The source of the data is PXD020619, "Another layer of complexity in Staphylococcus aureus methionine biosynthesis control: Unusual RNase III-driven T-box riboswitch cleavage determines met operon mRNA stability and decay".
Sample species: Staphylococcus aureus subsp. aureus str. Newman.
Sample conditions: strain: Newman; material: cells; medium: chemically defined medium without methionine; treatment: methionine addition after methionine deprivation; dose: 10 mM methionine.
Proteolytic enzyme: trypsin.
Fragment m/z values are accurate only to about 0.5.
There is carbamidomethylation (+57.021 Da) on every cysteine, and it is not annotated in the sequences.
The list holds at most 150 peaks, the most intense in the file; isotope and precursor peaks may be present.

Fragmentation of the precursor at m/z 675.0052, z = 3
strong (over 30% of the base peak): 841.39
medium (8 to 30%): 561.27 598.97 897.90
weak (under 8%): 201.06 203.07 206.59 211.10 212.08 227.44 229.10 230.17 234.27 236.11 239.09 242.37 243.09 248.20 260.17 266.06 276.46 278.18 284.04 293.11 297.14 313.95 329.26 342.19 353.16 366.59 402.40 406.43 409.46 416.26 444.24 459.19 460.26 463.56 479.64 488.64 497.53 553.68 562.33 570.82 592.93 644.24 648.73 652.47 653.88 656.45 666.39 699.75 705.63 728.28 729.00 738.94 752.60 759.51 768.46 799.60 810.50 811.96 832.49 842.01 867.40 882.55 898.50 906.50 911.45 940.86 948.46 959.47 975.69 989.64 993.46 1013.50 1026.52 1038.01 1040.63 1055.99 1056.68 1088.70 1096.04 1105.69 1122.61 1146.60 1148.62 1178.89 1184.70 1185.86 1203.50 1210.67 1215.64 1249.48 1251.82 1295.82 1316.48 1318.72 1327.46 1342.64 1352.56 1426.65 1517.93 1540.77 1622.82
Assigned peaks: 561.27 y5, 728.28 y14²⁺, 841.39 y16²⁺ +PE, 897.90 y17²⁺ +L, 598.97 y17³⁺, 342.19 b3 +DLL, 592.93 y17-H2O³⁺, 562.33 y5 13C
Likeliest peptide: DLLPEGFTHPGSPNGTFTK(+8) (prob. 0.90)
Mods: a heavy SILAC label on K19
Matched intensity: 72%
Bonds covered: 4 of 18
From protein: Isoleucine--tRNA ligase (ileS, A6QG93)
Taxon: Staphylococcus aureus
Order not shown by the fragments: D1-L2, P4-E5, G6-N14, G15-K19